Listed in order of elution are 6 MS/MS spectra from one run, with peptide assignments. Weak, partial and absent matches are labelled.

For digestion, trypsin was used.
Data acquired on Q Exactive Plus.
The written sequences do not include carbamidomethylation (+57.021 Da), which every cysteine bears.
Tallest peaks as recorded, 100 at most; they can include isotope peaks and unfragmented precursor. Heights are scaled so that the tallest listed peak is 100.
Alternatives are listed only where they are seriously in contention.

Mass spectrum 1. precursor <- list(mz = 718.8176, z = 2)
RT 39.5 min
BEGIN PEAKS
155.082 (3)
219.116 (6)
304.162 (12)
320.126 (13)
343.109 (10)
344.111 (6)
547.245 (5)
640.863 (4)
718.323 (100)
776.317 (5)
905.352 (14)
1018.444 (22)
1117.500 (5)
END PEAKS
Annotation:
b2-18 155.08
y2 304.16
b3 320.13
y5 547.25
y7 776.32
y8 905.35
b10 1018.44
y10 1117.50
Suggested sequence: TAM[Oxidation]VIENDAGDER
Est. probability: 0.99
Intensity explained: 39%
Stretches of unproven order: T1-M3, V4-I5, N7-D8, A9-G10, E12-R13

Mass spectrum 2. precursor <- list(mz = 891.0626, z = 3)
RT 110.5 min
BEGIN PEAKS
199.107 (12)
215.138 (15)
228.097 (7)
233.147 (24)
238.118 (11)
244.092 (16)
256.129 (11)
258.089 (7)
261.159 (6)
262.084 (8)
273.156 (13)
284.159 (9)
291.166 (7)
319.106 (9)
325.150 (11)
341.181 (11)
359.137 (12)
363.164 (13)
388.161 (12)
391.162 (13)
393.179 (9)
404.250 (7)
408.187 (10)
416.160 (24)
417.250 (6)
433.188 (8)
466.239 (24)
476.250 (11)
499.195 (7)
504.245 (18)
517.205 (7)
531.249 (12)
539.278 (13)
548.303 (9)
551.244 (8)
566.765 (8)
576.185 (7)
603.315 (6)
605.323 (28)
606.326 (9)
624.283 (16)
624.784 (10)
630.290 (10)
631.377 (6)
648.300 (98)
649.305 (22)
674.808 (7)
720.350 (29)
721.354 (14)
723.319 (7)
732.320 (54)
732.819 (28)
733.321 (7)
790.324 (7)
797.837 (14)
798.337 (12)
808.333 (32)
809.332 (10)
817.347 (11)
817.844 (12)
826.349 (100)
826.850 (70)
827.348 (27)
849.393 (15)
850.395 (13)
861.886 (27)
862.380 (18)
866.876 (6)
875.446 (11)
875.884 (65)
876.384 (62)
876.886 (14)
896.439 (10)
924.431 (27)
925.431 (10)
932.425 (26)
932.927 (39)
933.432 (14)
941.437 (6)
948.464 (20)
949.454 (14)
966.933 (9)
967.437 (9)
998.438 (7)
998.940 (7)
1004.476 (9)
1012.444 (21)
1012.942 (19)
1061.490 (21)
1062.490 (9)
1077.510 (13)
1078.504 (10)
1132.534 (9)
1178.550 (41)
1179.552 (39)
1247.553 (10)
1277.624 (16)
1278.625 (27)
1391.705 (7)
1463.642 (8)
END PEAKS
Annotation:
int(PT) 199.11
y2-18 215.14
y2 233.15
int(PTG-18) 238.12
int(DAG) 244.09
int(PTG) 256.13
int(CP) 258.09
int(CT) 262.08
int(TGC) 319.11
int(CPT) 359.14
int(GGCL) 388.16
y3 393.18
int(CPTG) 416.16
b4 466.24
int(PTGCT) 517.21
b10(2+) 531.25
y5 551.24
b11(2+) 566.77
b12(2+) 624.28
b12(2+) iso1 624.78
y6-18 630.29
y6 648.30
y6 iso1 649.31
b13(2+) 674.81
b14-18(2+) 723.32
b14(2+) 732.32
b14(2+) iso1 732.82
b14(2+) iso2 733.32
y7-18 790.32
b15(2+) 797.84
b15(2+) iso1 798.34
y7 808.33
y7 iso1 809.33
b16-18(2+) 817.35
b16-18(2+) iso1 817.84
b16(2+) 826.35
b16(2+) iso1 826.85
b16(2+) iso2 827.35
b17-18(2+) 866.88
b17(2+) 875.88
b17(2+) iso1 876.38
b17(2+) iso2 876.89
a9 896.44
b9 924.43
b9 iso1 925.43
b18(2+) 932.43
b18(2+) iso1 932.93
b18(2+) iso2 933.43
b19(2+) 1012.44
b19(2+) iso1 1012.94
b10 1061.49
b10 iso1 1062.49
y10 1077.51
y10 iso1 1078.50
b11 1132.53
b12 1247.55
b14 1463.64
Suggested sequence: RPPDAGGCLHADTDMGVLCPTGCTL
Est. probability: 0.99
Intensity explained: 67%
Stretches of unproven order: R1-D4, A5-L9, T21-G22, T24-L25

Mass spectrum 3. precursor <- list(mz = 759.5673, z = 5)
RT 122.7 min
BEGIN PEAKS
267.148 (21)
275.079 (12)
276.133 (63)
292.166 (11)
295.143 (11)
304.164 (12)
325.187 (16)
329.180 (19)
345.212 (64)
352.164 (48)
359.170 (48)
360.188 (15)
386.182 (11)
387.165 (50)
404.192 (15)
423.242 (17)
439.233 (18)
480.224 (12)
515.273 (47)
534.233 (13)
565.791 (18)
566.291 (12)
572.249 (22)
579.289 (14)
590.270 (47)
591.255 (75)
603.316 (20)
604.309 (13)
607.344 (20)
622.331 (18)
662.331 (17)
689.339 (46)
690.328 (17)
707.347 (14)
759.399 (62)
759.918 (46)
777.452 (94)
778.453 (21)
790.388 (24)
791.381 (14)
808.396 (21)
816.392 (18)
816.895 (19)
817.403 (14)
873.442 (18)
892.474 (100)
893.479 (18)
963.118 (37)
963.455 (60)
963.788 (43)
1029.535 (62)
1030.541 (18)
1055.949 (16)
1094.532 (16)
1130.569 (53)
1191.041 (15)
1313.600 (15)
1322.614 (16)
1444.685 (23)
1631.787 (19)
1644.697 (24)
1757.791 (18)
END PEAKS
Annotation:
int(FF-28) 267.15
int(NC) 275.08
int(GAF) 276.13
int(YK) 292.17
int(FF) 295.14
int(FGV) 304.16
b3 329.18
y3 345.21
int(FFG) 352.16
int(PVY) 360.19
int(QGAF) 404.19
b5-18 439.23
y9(2+) 515.27
y10(2+) 565.79
y10(2+) iso1 566.29
b6 604.31
y5 607.34
y11(2+) 622.33
y7 777.45
y7 iso1 778.45
b8-18 790.39
b8-17 791.38
b8 808.40
y15(2+) 816.39
y15(2+) iso1 816.90
y15(2+) iso2 817.40
y8 892.47
y8 iso1 893.48
y25(3+) 963.12
y25(3+) iso1 963.46
y25(3+) iso2 963.79
y9 1029.54
y9 iso1 1030.54
y10 1130.57
y15 1631.79
Suggested sequence: TVQGAFFGVPVYKDHENCISGEDITHN[Deamidated]GIVYTPK
Est. probability: 0.90
Intensity explained: 60%
Stretches of unproven order: T1-Q3, G4-F6, F7-G8, P10-I19, S20-D23, G28-I29, V30-Y31, T32-K34

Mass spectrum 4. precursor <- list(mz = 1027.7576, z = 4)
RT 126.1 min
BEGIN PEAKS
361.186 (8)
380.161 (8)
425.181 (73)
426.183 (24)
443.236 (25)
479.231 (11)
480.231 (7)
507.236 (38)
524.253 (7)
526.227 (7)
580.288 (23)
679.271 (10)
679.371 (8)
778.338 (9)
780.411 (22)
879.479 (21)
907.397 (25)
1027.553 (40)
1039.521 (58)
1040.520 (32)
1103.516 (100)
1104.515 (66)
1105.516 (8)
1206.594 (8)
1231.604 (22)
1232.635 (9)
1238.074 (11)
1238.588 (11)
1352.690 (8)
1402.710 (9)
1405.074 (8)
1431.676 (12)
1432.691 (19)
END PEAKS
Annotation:
int(NFV) 361.19
b3 425.18
b3 iso1 426.18
y4-64 443.24
y4 507.24
b4 524.25
int(PLTHM) 580.29
y6 679.27
y7 778.34
y8 907.40
y10-64 1039.52
y10-64 iso1 1040.52
y10 1103.52
y10 iso1 1104.52
y10 iso2 1105.52
y11 1231.60
y22(2+) 1238.07
b12 1402.71
y13 1431.68
y13 iso1 1432.69
Suggested sequence: YNFVTPLTHMVVTKPEGQ[Deamidated]EQFQVAEKPVEVGDGM[Oxidation]QR via the M+2 peak
Est. probability: 0.30
Other contenders: YNFVTPLTHMVVTKPEGQEQ[Deamidated]FQVAEKPVEVGDGM[Oxidation]QR via the M+2 peak - 0.30; YNFVTPLTHMVVTKPEGQEQFQ[Deamidated]VAEKPVEVGDGM[Oxidation]QR via the M+2 peak - 0.25; none of these - 0.15

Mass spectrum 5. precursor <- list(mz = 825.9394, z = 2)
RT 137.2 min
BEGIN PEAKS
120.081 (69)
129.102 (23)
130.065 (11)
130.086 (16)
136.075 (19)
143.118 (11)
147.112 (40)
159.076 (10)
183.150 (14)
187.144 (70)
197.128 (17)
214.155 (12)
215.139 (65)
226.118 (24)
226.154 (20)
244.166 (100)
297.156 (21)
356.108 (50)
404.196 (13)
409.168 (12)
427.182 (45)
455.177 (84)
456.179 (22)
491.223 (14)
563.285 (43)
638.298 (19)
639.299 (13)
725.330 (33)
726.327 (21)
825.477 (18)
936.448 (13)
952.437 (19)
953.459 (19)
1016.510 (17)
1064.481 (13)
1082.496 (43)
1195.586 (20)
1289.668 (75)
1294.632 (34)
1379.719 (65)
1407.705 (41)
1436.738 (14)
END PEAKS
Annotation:
F immonium 120.08
y1-18 129.10
y1-17 130.09
y1 147.11
a2 187.14
b2-18 197.13
b2 215.14
y2-18 226.15
y2 244.17
y11 1289.67
b11 1294.63
a12 1379.72
b12 1407.71
y12 1436.74
Suggested sequence: TLFPSQIEELNLPK with a sodium ion in place of a proton (+21.982 Da); the site is not settled
Est. probability: 0.40
Other contenders: none of these - 0.60

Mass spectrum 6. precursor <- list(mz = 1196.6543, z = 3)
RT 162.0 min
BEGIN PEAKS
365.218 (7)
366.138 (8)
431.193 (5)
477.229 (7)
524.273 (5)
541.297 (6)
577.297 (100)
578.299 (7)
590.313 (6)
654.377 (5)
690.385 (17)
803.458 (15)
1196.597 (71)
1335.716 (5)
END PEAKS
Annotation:
y3 365.22
int(PDFA) 431.19
b5-17 524.27
b5 541.30
y5 577.30
y5 iso1 578.30
b6 654.38
y6 690.39
y7 803.46
y12 1335.72
Suggested sequence: LELANIQAELVAKPSVSLEFVTNM[Oxidation]GIIIPDFAK via the M+1 peak
Est. probability: 0.60
Other contenders: none of these - 0.40